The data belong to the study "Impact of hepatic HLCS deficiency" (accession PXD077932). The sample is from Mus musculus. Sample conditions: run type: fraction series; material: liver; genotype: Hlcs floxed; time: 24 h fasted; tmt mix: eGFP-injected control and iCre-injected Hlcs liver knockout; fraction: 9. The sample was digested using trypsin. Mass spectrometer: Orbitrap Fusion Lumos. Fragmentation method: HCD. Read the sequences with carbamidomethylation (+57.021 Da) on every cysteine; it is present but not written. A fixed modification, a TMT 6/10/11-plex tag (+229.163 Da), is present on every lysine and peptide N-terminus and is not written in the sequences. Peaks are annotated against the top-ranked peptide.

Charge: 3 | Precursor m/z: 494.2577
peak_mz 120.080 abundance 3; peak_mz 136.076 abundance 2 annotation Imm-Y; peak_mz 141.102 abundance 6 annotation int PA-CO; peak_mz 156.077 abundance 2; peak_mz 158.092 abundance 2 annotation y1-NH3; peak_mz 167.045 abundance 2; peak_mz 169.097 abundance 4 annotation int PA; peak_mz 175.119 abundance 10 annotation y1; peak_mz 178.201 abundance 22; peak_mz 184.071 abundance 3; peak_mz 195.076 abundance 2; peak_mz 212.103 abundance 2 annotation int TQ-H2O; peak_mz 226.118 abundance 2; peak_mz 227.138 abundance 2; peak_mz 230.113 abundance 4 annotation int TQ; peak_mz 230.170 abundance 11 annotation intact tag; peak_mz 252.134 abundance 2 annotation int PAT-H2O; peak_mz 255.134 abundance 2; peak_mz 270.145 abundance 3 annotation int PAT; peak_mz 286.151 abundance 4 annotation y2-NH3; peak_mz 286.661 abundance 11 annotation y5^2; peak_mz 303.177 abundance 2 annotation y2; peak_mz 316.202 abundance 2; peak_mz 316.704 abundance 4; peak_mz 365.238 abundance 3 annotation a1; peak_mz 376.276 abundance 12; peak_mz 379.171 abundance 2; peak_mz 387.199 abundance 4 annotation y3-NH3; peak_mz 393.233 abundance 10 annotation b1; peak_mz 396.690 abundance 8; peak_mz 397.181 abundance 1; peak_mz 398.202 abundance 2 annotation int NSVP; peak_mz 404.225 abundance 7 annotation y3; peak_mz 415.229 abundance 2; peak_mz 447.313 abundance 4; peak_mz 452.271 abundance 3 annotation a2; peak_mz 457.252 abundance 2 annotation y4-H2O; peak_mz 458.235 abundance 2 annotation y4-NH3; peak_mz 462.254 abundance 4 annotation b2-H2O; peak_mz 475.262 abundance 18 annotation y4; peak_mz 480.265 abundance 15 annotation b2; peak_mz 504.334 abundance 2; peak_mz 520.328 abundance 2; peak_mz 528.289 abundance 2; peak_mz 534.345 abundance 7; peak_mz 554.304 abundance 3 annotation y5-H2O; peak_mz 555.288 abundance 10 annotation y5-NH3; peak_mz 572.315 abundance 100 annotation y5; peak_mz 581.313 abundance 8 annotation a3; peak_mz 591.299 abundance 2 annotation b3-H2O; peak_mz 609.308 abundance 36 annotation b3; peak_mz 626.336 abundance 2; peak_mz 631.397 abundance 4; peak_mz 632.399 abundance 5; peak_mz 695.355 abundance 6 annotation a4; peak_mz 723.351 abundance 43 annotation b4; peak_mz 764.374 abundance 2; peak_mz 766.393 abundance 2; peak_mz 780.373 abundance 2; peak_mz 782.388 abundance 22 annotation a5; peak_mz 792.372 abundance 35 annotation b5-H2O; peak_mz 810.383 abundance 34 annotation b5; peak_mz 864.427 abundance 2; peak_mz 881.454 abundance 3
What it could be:
  YSENSVPATQR - 0.99
Modified residues: only the fixed ones; Formula: C60[13C]4H102N17[15N]O22; Calculated mass: 1479.7521 Da; From protein: Gene model 561, (NCBI) (Smim26, Q3V460); Location: 81-91; Measured neutral mass: 1479.751 Da